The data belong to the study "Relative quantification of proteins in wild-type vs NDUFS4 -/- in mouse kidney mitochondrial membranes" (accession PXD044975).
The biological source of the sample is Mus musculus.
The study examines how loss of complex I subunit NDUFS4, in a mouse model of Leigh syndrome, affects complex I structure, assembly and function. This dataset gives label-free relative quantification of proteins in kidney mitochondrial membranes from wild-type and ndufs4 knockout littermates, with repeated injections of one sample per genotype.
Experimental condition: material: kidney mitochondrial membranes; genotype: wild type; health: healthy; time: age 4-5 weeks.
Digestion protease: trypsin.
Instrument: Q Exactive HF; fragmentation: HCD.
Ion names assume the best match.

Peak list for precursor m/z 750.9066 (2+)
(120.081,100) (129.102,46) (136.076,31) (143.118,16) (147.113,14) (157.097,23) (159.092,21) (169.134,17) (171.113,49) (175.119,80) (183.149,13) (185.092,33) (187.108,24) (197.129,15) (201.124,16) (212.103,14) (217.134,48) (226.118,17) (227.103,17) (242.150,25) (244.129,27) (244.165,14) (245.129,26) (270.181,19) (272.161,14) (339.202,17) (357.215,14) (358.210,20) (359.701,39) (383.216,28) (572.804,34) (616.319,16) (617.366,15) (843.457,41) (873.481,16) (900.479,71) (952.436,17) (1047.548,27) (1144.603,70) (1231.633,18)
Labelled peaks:
175.119  y1
617.366  y5
843.457  y7
900.479  y8
1047.548  y9
1144.603  y10
572.804  y10 2+
1231.633  y11
616.319  y11 2+
171.113  b2
270.181  b3
357.215  b4
339.202  b4-H2O
143.118  a2
129.102  GV-CO internal
157.097  GV internal
185.092  SP internal
187.108  VS internal
217.134  PF-CO internal
226.118  GVS-H2O internal
227.103  PE internal
244.129  GVS internal
245.129  PF internal
120.081  immonium F
Match: IGVSPFGPETIIDR
Reliability: secure, 99%
Mods: none | Formula: C68H109N17O21 | Intensity explained: 73% | Backbone bonds with an ion: 8 of 13 | Protein: Low-density lipoprotein receptor-related protein 2 (Lrp2, A2ARV4) | Neutral mass: 1499.799 Da | Termini: one end was not made by the enzyme | Order not shown by the fragments: I1-G2, P8-E9, T10-D13